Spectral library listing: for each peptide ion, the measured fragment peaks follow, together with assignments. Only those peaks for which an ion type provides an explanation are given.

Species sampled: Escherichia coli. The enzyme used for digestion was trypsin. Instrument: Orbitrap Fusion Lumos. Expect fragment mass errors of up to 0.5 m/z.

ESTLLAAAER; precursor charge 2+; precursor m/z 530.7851
picco 157.06: 20 y1-H2O,
picco 175.11: 51 y1,
picco 189.13: 10 a2,
picco 199.12: 19 b2-H2O,
picco 217.16: 10 b2,
picco 286.14: 8 y2-H2O,
picco 287.14: 15 y2-NH3,
picco 300.13: 31 b3-H2O,
picco 304.16: 8 y2,
picco 318.17: 8 b3,
picco 358.11: 11 y3-NH3,
picco 375.20: 15 y3,
picco 413.17: 12 b4-H2O,
picco 446.22: 34 y4,
picco 517.22: 100 y5,
picco 518.23: 20 y5 M+1,
picco 630.30: 87 y6,
picco 631.27: 20 y6 M+1,
picco 743.37: 26 y7,
picco 744.34: 11 y7 M+1,
picco 844.42: 13 y8
Reliability: 99%

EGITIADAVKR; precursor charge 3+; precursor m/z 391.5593
picco 157.05: 6 y1-H2O,
picco 159.03: 8 a2,
picco 169.11: 19 b2-H2O,
picco 175.11: 29 y1,
picco 187.18: 100 b2,
picco 272.11: 6 a3,
picco 294.69: 9 y5(2+),
picco 300.13: 3 b3,
picco 303.21: 12 y2,
picco 330.27: 14 y6(2+),
picco 402.23: 12 y3,
picco 473.25: 66 y4,
picco 588.35: 28 y5,
picco 589.31: 9 y5 M+1,
picco 659.31: 70 y6,
picco 660.34: 23 y6 M+1
Reliability: 99%

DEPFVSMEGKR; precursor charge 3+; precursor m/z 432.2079
picco 120.11: 89 Imm-F,
picco 157.09: 21 y1-H2O,
picco 175.09: 69 y1,
picco 217.09: 100 a2,
picco 343.22: 14 y3-NH3,
picco 360.21: 38 y3,
picco 404.17: 15 y7(2+) or b7(2+),
picco 707.37: 39 y6,
picco 806.31: 15 b7 or y7
Reliability: 99%

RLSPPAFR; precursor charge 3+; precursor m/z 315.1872
picco 120.09: 36 Imm-F,
picco 157.12: 17 y1-H2O,
picco 158.10: 22 y1-NH3,
picco 175.09: 57 y1,
picco 242.18: 24 a2,
picco 322.17: 16 y2,
picco 329.26: 69 a3,
picco 339.22: 24 b3-H2O,
picco 357.18: 100 b3,
picco 393.16: 24 y3,
picco 490.27: 40 y4,
picco 491.21: 12 y4 M+1
Reliability: 99%